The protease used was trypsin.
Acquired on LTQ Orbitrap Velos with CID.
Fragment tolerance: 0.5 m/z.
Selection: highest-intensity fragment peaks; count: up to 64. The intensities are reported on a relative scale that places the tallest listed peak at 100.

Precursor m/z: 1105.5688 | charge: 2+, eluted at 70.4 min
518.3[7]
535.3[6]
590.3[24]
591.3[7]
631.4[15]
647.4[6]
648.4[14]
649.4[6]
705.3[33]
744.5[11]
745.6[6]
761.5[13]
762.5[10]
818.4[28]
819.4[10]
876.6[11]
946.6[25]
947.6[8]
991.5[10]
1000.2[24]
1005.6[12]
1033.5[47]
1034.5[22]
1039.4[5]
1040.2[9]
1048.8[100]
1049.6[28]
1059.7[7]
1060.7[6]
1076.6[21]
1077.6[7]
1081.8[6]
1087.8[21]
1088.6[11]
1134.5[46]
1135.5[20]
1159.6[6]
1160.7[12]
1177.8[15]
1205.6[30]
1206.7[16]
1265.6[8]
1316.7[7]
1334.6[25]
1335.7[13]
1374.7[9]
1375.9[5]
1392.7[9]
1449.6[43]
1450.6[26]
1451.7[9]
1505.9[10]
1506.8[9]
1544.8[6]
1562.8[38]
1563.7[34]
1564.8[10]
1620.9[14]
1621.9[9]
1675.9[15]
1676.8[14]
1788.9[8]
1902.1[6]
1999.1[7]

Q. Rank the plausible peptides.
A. NPPILILDEATSQLDSQAER (0.99)

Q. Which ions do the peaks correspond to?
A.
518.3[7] b5-NH3
535.3[6] b5
590.3[24] y5
591.3[7] y5 iso1
631.4[15] b6-NH3
647.4[6] ?
648.4[14] b6
649.4[6] b6 iso1
705.3[33] y6
744.5[11] b7-NH3
745.6[6] b7-NH3 iso1
761.5[13] b7
762.5[10] ?
818.4[28] y7
819.4[10] y7 iso1
876.6[11] b8
946.6[25] y8
947.6[8] y8 iso1
991.5[10] ?
1000.2[24] y18^2
1005.6[12] b9
1033.5[47] y9
1034.5[22] y9 iso1
1039.4[5] ?
1040.2[9] ?
1048.8[100] y19^2
1049.6[28] ?
1059.7[7] b10-NH3
1060.7[6] b10-NH3 iso1
1076.6[21] b10
1077.6[7] b10 iso1
1081.8[6] ?
1087.8[21] ?
1088.6[11] ?
1134.5[46] y10
1135.5[20] y10 iso1
1159.6[6] b11-H2O
1160.7[12] b11-NH3
1177.8[15] ?
1205.6[30] y11
1206.7[16] y11 iso1
1265.6[8] ?
1316.7[7] y12-H2O
1334.6[25] y12
1335.7[13] y12 iso1
1374.7[9] b13-H2O
1375.9[5] b13-H2O iso1
1392.7[9] b13
1449.6[43] y13
1450.6[26] y13 iso1
1451.7[9] ?
1505.9[10] b14
1506.8[9] b14 iso1
1544.8[6] y14-H2O
1562.8[38] y14
1563.7[34] y14 iso1
1564.8[10] ?
1620.9[14] b15
1621.9[9] b15 iso1
1675.9[15] y15
1676.8[14] y15 iso1
1788.9[8] y16
1902.1[6] y17
1999.1[7] y18

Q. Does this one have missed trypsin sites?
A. Count: 0.

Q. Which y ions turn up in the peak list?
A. y5, y6, y7, y8, y9, y10, y11, y12, y13, y14, y15, y16, y17, y18 and y19.

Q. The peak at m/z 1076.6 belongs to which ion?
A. m/z: 1076.6 | Ion: b10 | Description: the first 10 residues (NPPILILDEA), charge 1+